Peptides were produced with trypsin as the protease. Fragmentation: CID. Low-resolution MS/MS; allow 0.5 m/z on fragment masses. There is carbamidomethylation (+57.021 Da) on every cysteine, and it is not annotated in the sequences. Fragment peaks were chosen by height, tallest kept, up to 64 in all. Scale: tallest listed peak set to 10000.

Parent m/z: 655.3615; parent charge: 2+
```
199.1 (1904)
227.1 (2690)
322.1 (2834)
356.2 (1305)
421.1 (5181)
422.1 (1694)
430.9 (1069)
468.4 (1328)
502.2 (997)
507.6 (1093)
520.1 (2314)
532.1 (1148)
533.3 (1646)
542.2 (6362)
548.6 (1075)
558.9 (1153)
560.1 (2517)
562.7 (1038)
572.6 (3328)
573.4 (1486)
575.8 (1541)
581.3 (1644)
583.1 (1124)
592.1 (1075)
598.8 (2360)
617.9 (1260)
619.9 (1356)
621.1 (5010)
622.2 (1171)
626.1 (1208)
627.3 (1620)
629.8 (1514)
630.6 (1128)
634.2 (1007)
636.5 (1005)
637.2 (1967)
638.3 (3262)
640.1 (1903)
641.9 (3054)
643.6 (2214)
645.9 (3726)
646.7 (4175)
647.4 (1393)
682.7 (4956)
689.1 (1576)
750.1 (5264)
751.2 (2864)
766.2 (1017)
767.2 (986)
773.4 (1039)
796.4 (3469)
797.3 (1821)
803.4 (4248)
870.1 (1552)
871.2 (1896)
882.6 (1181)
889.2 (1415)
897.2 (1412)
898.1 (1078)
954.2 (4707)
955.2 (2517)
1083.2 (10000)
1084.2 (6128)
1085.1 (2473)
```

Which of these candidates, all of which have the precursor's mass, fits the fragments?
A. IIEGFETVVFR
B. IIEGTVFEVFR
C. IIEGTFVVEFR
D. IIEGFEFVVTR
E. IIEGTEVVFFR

IIEGFETVVFR, listed as A. For the b and y ions, the match counts are 15 for A, 11 for B, 9 for C, 11 for D and 10 for E.

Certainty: almost certain
What each peak is:
a2	199.1
b2	227.1
y2	322.1
b3	356.2
y3	421.1
y3 13C	422.1
y4	520.1
y9 2+	542.2
b5	560.1
y10 2+	598.8
y5	621.1
y5 13C	622.2
p-H2O 2+	645.9
b6	689.1
y6	750.1
y6 13C	751.2
b8-H2O	871.2
b8	889.2
y7	897.2
y8	954.2
y8 13C	955.2
y9	1083.2
y9 13C	1084.2